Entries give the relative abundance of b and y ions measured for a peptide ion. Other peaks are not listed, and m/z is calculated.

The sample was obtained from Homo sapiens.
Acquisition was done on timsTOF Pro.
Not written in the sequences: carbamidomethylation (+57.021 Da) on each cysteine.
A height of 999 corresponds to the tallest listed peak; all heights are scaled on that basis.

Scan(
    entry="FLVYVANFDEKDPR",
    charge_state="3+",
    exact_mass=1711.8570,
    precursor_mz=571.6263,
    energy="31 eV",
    mz=[272.17, 510.74, 546.26, 595.79, 644.34, 677.33, 726.86, 759.36, 906.43, 1020.47, 1091.51, 1190.58, 1353.64],
    RelativeIntensity=[999, 522, 420, 379, 220, 712, 620, 543, 287, 507, 502, 440, 364],
    ann=["y_2+", "y_8++", "y_9++", "y_10++", "y_5+", "y_11++", "y_12++", "y_6+", "y_7+", "y_8+", "y_9+", "y_10+", "y_11+"]
)

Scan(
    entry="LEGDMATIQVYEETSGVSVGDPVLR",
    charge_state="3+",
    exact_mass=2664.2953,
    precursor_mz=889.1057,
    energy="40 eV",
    mz=[484.32, 617.26, 656.37, 718.31, 755.44, 831.39, 842.47, 941.54, 959.45, 998.56, 1058.52, 1085.59, 1186.64, 1350.62],
    RelativeIntensity=[633, 70, 549, 999, 697, 541, 858, 668, 570, 169, 267, 359, 359, 858],
    ann=["y_4+", "b_6+", "y_6+", "b_7+", "y_7+", "b_8+", "y_8+", "y_9+", "b_9+", "y_10+", "b_10+", "y_11+", "y_12+", "b_12+"]
)

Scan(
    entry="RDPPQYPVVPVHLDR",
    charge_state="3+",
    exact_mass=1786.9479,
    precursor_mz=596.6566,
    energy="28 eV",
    mz=[270.65, 272.14, 297.65, 320.18, 368.71, 369.19, 379.19, 403.23, 418.24, 427.71, 466.24, 477.25, 516.30, 526.78, 540.29, 594.30, 597.84, 639.36, 693.37, 736.41, 749.91, 757.36, 758.92, 807.43, 835.48, 934.55, 953.48, 1031.60, 1052.55, 1194.66, 1248.67],
    RelativeIntensity=[127, 186, 163, 134, 174, 77, 130, 110, 118, 110, 67, 218, 97, 107, 198, 559, 111, 143, 157, 999, 70, 346, 101, 79, 201, 211, 301, 265, 214, 72, 34],
    ann=["y_4++", "b_2+", "b_5++", "y_5++", "y_6++", "b_3+", "b_6++", "y_3+", "y_7++", "b_7++", "b_4+", "b_8++", "y_9++", "b_9++", "y_4+", "b_5+", "y_10++", "y_5+", "b_12++", "y_6+", "b_13++", "b_6+", "y_13++", "b_14++", "y_7+", "y_8+", "b_8+", "y_9+", "b_9+", "y_10+", "b_11+"]
)

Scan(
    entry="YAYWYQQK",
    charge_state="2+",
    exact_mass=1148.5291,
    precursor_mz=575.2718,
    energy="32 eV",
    mz=[235.11, 398.17, 403.23, 566.29, 584.25, 752.37, 915.44, 986.47],
    RelativeIntensity=[378, 273, 520, 432, 332, 361, 999, 239],
    ann=["b_2+", "b_3+", "y_3+", "y_4+", "b_4+", "y_5+", "y_6+", "y_7+"]
)

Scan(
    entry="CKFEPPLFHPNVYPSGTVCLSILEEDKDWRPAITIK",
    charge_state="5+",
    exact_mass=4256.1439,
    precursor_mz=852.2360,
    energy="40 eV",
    mz=[361.24, 565.24, 733.87, 736.40, 800.92, 957.52, 986.47, 1014.06, 1036.01, 1094.08, 1116.02, 1143.61, 1227.72, 1314.69],
    RelativeIntensity=[312, 462, 999, 500, 300, 562, 62, 531, 612, 319, 293, 537, 293, 512],
    ann=["y_3+", "b_4+", "b_12++", "y_12++", "y_13++", "y_16++", "b_17++", "y_17++", "b_18++", "y_18++", "b_19++", "y_19++", "y_10+", "y_23++"]
)

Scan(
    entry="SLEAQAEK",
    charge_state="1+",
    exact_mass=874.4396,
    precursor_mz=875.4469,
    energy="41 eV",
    mz=[347.19, 475.25, 529.26, 600.30, 675.33, 729.34],
    RelativeIntensity=[954, 999, 853, 550, 808, 707],
    ann=["y_3+", "y_4+", "b_5+", "b_6+", "y_6+", "b_7+"]
)